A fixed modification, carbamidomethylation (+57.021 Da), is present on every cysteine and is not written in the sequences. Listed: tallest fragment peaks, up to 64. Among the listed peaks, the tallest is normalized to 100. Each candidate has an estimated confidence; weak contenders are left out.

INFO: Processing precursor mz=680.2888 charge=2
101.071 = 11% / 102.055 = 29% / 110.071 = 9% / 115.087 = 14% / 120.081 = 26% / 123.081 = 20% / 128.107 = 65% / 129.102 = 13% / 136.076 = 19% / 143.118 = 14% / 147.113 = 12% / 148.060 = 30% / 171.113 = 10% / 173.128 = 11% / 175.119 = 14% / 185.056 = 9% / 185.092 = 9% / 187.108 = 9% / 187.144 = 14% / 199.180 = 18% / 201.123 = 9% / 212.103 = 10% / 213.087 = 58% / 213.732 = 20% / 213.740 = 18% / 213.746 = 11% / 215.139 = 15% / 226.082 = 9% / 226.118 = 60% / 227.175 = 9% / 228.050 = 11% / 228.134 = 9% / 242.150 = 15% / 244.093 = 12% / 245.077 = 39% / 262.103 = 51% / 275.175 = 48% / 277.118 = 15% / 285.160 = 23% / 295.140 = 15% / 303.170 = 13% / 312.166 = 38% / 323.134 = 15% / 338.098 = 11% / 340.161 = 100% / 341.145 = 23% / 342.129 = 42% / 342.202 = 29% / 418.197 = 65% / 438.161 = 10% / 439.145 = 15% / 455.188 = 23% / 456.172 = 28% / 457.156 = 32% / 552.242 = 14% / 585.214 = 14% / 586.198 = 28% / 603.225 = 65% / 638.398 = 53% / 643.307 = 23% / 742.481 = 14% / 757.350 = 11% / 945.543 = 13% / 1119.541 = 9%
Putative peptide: [Acetyl]-IFDPQNPDENE
Conf.: high, 85%
Not ruled out: none close
Monoisotopic mass: 1358.5626 Da; Backbone bonds with an ion: 6 of 10; Source protein: Crk-like protein (CRKL, P46109); Protein positions: 293-303; Residues whose order the peaks leave open: I1-F2, P4-Q5, P7-E9
Assigned peaks:
101.071 = 11% = Q immonium / 102.055 = 29% = E immonium / 110.071 = 9% = unassigned / 115.087 = 14% = unassigned / 120.081 = 26% = F immonium / 123.081 = 20% = unassigned / 128.107 = 65% = a1 / 129.102 = 13% = unassigned / 136.076 = 19% = unassigned / 143.118 = 14% = unassigned / 147.113 = 12% = unassigned / 148.060 = 30% = y1 / 171.113 = 10% = unassigned / 173.128 = 11% = unassigned / 175.119 = 14% = unassigned / 185.056 = 9% = unassigned / 185.092 = 9% = unassigned / 187.108 = 9% = unassigned / 187.144 = 14% = unassigned / 199.180 = 18% = unassigned / 201.123 = 9% = unassigned / 212.103 = 10% = unassigned / 213.087 = 58% = unassigned / 213.732 = 20% = unassigned / 213.740 = 18% = unassigned / 213.746 = 11% = unassigned / 215.139 = 15% = unassigned / 226.082 = 9% = unassigned / 226.118 = 60% = unassigned / 227.175 = 9% = unassigned / 228.050 = 11% = unassigned / 228.134 = 9% = unassigned / 242.150 = 15% = unassigned / 244.093 = 12% = y2-H2O / 245.077 = 39% = y2-NH3 / 262.103 = 51% = y2 / 275.175 = 48% = a2 / 277.118 = 15% = unassigned / 285.160 = 23% = b2-H2O / 295.140 = 15% = unassigned / 303.170 = 13% = b2 / 312.166 = 38% = unassigned / 323.134 = 15% = unassigned / 338.098 = 11% = unassigned / 340.161 = 100% = internal PQN / 341.145 = 23% = internal DPQ / 342.129 = 42% = internal PDE / 342.202 = 29% = unassigned / 418.197 = 65% = b3 / 438.161 = 10% = unassigned / 439.145 = 15% = unassigned / 455.188 = 23% = internal DPQN / 456.172 = 28% = internal NPDE / 457.156 = 32% = unassigned / 552.242 = 14% = internal PQNPD / 585.214 = 14% = y5-H2O / 586.198 = 28% = y5-NH3 / 603.225 = 65% = y5 / 638.398 = 53% = unassigned / 643.307 = 23% = b5 / 742.481 = 14% = unassigned / 757.350 = 11% = b6 / 945.543 = 13% = unassigned / 1119.541 = 9% = unassigned

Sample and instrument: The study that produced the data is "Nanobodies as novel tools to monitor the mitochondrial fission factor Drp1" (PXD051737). This sample is of Homo sapiens origin. Conditions of this sample: strain: U2OS; material: cell lysate pull-down (bound fraction); extract: nanotrap immunoprecipitation. The enzyme used for digestion was trypsin. Instrument used: Q Exactive HF. Fragments with a clear isotope pattern were recalculated as singly charged ions.